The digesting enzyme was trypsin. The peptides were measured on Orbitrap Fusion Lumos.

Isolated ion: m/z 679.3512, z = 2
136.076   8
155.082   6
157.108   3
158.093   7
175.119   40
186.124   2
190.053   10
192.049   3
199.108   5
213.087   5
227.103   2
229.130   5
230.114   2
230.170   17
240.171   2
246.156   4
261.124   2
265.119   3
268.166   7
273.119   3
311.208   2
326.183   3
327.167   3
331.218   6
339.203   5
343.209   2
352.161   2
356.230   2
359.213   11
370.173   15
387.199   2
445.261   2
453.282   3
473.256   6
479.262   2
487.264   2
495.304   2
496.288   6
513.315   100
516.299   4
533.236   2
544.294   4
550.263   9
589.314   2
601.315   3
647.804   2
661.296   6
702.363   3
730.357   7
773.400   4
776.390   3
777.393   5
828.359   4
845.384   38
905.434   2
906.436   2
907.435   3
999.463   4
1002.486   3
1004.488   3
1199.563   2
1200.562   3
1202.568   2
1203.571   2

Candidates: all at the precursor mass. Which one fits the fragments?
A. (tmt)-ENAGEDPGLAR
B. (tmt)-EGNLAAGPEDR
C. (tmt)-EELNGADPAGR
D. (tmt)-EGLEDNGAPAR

(A)
The b and y ion matches total 10 for A, 2 for B, 2 for C and 5 for D.

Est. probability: 0.99
Peak assignments: 155.082 -> int PG | 157.108 -> y(1)-H2O | 158.093 -> y(1)-NH3 | 175.119 -> y(1) | 213.087 -> int DP | 229.130 -> y(2)-NH3 | 230.170 -> cleaved tag | 246.156 -> y(2) | 268.166 -> int PGL | 331.218 -> a(1) | 339.203 -> int PGLA | 359.213 -> b(1) | 445.261 -> a(2) | 473.256 -> b(2) | 496.288 -> y(5)-NH3 | 513.315 -> y(5) | 516.299 -> a(3) | 544.294 -> b(3) | 601.315 -> b(4) | 702.363 -> a(5) | 730.357 -> b(5) | 828.359 -> b(6)-NH3 | 845.384 -> b(6) | 999.463 -> b(8)